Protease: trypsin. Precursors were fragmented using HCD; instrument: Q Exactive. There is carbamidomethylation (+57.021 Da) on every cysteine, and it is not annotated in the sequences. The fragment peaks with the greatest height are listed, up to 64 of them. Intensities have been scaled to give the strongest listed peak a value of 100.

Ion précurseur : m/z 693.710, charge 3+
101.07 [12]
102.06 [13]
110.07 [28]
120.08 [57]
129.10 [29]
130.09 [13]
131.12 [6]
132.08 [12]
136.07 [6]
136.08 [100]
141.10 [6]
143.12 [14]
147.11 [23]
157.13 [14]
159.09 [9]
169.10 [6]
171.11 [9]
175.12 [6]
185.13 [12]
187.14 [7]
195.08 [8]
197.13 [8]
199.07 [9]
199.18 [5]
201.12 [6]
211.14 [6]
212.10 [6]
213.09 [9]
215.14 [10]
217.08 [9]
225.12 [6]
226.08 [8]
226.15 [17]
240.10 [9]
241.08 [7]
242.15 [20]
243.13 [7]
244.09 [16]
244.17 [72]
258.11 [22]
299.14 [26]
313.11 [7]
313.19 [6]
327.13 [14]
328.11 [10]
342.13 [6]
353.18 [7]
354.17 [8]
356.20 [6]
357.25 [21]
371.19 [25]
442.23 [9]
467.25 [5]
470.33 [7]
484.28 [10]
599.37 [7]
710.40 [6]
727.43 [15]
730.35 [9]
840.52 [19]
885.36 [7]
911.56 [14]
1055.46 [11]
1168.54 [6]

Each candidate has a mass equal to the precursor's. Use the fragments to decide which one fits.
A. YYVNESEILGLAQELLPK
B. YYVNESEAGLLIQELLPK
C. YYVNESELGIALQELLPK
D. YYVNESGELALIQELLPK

The peptide is YYVNESELGIALQELLPK (C). Ion matches (b and y): 10 for A, 9 for B, 12 for C and 9 for D.

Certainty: fairly high, 90%
Assigned peaks: y1 at 147.11, y2 at 244.17, y3 at 357.25, y4 at 470.33, y5 at 599.37, y6 at 727.43, y7 at 840.52, y8 at 911.56, b2 at 327.13, b7 at 885.36, b9 at 1055.46, b10 at 1168.54, y1-H2O at 129.10, y1-NH3 at 130.09, y2-H2O at 226.15, y6-NH3 at 710.40, a2 at 299.14, GIA internal at 242.15, ALQ internal at 313.19, LQE-H2O internal at 353.18, LQE internal at 371.19, ALQE internal at 442.23, LQEL internal at 484.28, imm(Q) at 101.07, imm(E) at 102.06, imm(Y) at 136.08